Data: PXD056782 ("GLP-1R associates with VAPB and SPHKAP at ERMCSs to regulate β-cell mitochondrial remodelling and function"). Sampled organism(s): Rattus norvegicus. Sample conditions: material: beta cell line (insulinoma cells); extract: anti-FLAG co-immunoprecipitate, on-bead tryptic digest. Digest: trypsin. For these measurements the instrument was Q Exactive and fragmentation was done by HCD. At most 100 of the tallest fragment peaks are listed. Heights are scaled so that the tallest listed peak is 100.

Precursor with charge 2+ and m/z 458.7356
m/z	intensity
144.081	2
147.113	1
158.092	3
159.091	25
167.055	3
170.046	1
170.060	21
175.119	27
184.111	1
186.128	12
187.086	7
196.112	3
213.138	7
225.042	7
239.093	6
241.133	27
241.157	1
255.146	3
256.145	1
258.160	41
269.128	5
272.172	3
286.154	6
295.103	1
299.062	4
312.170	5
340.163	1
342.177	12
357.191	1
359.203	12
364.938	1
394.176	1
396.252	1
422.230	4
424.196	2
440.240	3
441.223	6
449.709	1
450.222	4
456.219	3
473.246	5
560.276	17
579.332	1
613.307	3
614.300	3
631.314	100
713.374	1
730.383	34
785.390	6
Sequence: RQ[+0.9840]AQQER
Match probability: 0.75
Runners-up: something else (confidence 0.25)
Measured neutral mass: 915.457 Da
What each peak is: 158.092 y1-NH3 | 175.119 y1 | 258.160 a2 | 269.128 b2-NH3 | 286.154 b2 | 340.163 b3-NH3 | 357.191 b3 | 450.222 parent-NH3^2 | 560.276 y4 | 613.307 b5 | 614.300 y5-NH3 | 631.314 y5